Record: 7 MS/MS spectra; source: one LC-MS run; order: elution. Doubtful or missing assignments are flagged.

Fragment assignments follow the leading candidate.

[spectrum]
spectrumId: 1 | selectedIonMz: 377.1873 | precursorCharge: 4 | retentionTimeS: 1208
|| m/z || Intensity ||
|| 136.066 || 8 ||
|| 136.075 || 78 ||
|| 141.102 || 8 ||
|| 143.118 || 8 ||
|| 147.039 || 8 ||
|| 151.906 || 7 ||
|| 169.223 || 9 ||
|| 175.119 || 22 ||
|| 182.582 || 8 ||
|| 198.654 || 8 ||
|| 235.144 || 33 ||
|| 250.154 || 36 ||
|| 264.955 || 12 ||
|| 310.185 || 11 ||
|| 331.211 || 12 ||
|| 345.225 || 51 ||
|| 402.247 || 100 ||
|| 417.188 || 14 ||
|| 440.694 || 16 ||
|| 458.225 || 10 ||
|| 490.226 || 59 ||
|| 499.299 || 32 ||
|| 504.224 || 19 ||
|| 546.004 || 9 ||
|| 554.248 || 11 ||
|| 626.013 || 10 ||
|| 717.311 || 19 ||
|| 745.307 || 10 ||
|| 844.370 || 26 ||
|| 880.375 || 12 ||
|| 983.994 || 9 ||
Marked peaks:
402.25 → y4
136.08 → imm Y
345.23 → y3
250.15 → y5++
235.14 → a2
499.30 → y5
844.37 → b7
175.12 → y1
504.22 → b8++
Possible identities:
* VYYHHSGYPGGLR - high, 90%
Mods: none
Cleavages seen: 5 of 12
Neutral mass: 1504.720 Da

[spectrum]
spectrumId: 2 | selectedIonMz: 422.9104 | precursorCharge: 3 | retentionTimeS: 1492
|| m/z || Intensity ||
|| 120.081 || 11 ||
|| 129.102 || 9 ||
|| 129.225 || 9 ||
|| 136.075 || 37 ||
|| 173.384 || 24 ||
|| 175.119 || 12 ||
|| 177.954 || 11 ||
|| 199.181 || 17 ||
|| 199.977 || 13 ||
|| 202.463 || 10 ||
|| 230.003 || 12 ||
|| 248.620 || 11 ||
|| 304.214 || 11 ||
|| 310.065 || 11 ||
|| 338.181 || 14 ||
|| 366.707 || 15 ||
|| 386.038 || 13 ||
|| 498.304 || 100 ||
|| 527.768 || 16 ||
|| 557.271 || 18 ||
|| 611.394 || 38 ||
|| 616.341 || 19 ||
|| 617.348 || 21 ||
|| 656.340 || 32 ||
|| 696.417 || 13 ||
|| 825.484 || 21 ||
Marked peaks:
498.30 → b4
611.39 → b5
656.34 → y6
825.48 → b7
557.27 → y5
129.10 → y1-H2O
Possible identities:
* RLLDIVDHSAK - high, 90%
Mods: none
Cleavages seen: 4 of 10
Neutral mass: 1265.709 Da

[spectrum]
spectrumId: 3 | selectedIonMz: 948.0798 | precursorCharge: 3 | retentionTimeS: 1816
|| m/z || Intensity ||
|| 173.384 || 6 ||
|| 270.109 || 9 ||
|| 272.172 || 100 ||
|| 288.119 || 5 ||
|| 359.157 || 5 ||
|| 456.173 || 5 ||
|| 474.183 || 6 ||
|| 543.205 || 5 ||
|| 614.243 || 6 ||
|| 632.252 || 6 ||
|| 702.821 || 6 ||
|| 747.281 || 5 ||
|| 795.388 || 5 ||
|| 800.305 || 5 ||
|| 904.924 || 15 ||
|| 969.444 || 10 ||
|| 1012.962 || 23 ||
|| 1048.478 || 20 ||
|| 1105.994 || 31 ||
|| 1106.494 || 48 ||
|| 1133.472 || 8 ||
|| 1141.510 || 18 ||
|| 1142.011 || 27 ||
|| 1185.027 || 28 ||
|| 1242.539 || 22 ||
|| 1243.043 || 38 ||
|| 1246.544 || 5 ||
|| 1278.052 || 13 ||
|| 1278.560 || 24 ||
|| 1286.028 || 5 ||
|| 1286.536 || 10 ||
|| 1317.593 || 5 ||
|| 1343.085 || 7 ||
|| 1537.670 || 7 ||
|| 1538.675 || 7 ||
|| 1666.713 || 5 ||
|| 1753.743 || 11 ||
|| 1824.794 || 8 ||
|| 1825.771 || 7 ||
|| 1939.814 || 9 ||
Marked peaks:
272.17 → y2
1106.49 → y21++ iso1
1243.04 → y24++ iso1
1105.99 → y21++
1142.01 → y22++ iso1
1278.56 → y25++ iso1
1012.96 → y19++
1242.54 → y24++
1048.48 → y20++
1141.51 → y22++
904.92 → y17++
1278.05 → y25++
969.44 → y18++
1286.54 → b26++ iso1
270.11 → b3-H2O
632.25 → b7
614.24 → b7-H2O
702.82 → y13++
474.18 → b5
1317.59 → y12
747.28 → b8
1286.03 → b26++
359.16 → b4
288.12 → b3
800.31 → b9-H2O
456.17 → b5-H2O
543.21 → b6-H2O
Possible identities:
* GTEADSADASEGYALSGESDLRGESDPR - high, 90%
Mods: none
Cleavages seen: 12 of 27
Neutral mass: 2841.218 Da

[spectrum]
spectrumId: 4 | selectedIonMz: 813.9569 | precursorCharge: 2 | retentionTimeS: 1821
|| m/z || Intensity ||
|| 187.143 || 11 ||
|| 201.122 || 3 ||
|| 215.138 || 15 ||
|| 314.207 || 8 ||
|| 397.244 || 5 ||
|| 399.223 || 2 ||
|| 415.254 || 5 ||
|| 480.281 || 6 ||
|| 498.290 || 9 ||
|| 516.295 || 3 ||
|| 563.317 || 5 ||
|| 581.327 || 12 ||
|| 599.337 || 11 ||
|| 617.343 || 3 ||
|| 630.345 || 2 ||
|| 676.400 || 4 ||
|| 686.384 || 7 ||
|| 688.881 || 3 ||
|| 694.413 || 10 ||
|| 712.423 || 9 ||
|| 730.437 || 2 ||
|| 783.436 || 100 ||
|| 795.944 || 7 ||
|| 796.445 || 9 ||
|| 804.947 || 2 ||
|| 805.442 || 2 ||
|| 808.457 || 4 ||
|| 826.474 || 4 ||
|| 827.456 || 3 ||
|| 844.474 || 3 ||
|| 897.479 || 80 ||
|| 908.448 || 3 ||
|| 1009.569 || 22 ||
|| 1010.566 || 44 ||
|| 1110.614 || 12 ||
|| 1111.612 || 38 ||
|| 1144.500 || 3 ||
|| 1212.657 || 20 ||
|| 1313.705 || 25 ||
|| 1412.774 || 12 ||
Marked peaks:
783.44 → y7
897.48 → y8
1010.57 → y9
1111.61 → y10
1313.71 → y12
1212.66 → y11
215.14 → b2
1412.77 → y13
599.34 → b6-H2O
187.14 → a2
498.29 → b5-H2O
712.42 → b7-H2O
314.21 → b3
686.38 → y6
397.24 → b4-H2O
415.25 → b4
826.47 → b8-H2O
617.34 → b6
844.47 → b8
201.12 → internal-VT
827.46 → b8-NH3
516.30 → b5
730.44 → b7
805.44 → prec-NH3++
804.95 → prec-H2O++
Possible identities:
* TIVTTTINPPTEAIR - very high, 99%
Mods: none
Cleavages seen: 8 of 14
Neutral mass: 1625.899 Da

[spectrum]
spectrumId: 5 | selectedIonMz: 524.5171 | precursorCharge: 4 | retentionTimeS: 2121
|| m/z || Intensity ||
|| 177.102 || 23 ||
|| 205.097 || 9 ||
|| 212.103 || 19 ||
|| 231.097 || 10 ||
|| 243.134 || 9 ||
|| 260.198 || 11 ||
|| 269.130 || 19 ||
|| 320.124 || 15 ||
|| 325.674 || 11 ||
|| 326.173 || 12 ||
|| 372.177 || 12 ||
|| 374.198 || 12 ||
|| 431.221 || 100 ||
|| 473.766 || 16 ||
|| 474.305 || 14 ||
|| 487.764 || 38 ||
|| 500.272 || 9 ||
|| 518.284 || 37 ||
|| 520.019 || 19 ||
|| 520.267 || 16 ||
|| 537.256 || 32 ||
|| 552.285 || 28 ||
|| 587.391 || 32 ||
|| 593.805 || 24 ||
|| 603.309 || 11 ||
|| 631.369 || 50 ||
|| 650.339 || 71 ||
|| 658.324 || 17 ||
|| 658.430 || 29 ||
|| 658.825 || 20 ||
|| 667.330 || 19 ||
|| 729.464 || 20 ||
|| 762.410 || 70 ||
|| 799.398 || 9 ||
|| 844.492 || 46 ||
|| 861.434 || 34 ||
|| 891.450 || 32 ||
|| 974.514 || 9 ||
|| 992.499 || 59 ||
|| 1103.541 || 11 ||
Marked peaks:
431.22 → b7++
650.34 → b5
762.41 → y6
992.50 → y8
631.37 → y5
487.76 → b8++
518.28 → y4
861.43 → b7
537.26 → b4
891.45 → y7
552.29 → b9++
593.81 → b10-H2O++
658.83 → b11-NH3++
520.02 → prec-H2O++++
667.33 → b11++
269.13 → b4++
212.10 → internal-PN
658.32 → b11-H2O++
520.27 → prec-NH3++++
374.20 → b6++
372.18 → internal-LEE
326.17 → internal-DLP
260.20 → y2
325.67 → b5++
231.10 → internal-ET
500.27 → y4-H2O
974.51 → b8
243.13 → internal-LE
Possible identities:
* RHQDLPNLETEMLEEIK - very high, 99%
Mods: none
Cleavages seen: 11 of 16
Neutral mass: 2094.039 Da
Likely co-fragmented peptide: GFDAALSLVR (2+), giving b2 205.10, b3 320.12, y4 474.31, y5 587.39, y6 658.43, y7 729.46, y8 844.49

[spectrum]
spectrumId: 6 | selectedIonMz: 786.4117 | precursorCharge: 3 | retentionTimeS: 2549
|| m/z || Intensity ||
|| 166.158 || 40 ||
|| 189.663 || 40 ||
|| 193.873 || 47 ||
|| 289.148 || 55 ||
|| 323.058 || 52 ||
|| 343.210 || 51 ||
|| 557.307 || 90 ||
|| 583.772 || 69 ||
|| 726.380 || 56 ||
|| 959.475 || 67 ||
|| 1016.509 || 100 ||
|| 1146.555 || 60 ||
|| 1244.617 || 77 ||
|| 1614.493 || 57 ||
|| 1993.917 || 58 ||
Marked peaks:
1016.51 → y10
557.31 → y5
1244.62 → y12
959.48 → y9
343.21 → y3
Possible identities:
* LITSDSIAQLAVEGSDSIVDPAR - low, 60%
Neutral mass: 2356.213 Da

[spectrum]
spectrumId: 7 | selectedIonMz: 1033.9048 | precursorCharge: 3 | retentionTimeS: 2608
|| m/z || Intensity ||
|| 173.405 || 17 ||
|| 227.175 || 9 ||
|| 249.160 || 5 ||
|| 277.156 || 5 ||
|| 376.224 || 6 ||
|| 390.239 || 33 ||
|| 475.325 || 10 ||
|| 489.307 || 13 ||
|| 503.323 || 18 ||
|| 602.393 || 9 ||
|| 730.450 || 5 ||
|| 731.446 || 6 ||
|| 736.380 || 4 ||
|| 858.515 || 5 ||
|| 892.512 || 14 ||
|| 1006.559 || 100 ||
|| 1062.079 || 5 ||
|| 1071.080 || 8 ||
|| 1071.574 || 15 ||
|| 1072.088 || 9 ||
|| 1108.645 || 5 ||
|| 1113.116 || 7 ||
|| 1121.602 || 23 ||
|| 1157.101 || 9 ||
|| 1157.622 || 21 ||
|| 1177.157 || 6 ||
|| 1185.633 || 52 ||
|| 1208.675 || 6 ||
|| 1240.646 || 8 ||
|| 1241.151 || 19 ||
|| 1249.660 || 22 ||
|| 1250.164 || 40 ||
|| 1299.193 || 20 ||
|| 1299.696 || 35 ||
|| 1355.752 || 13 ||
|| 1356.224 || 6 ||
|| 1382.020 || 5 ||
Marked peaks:
1006.56 → y18++
1250.16 → y23++ iso1
1299.70 → y24++ iso1
390.24 → b3
1121.60 → y20++
1249.66 → y23++
1299.19 → y24++
1241.15 → y23-NH3++
503.32 → b4
1071.57 → b10-NH3
892.51 → y8
1355.75 → y12
489.31 → internal-LYIV
475.33 → a4
227.18 → b2
602.39 → b5
1071.08 → y19++
1240.65 → y23-H2O++
376.22 → internal-YIV
858.52 → b8
730.45 → b6
1062.08 → y19-H2O++
277.16 → internal-LY
249.16 → internal-LY-CO
Possible identities:
* ILYIVQGATEPPTFTLFTSKPLTASYLK - high, 90%
Mods: none
Cleavages seen: 10 of 27
Neutral mass: 3098.693 Da

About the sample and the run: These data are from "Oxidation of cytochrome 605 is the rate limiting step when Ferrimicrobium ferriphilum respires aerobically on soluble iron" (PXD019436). Source species: Ferrimicrobium acidiphilum DSM 19497. Recorded for this sample: strain: DSM 19497; material: cells. Proteolytic enzyme: trypsin. Which instrument and fragmentation? Orbitrap Fusion and HCD.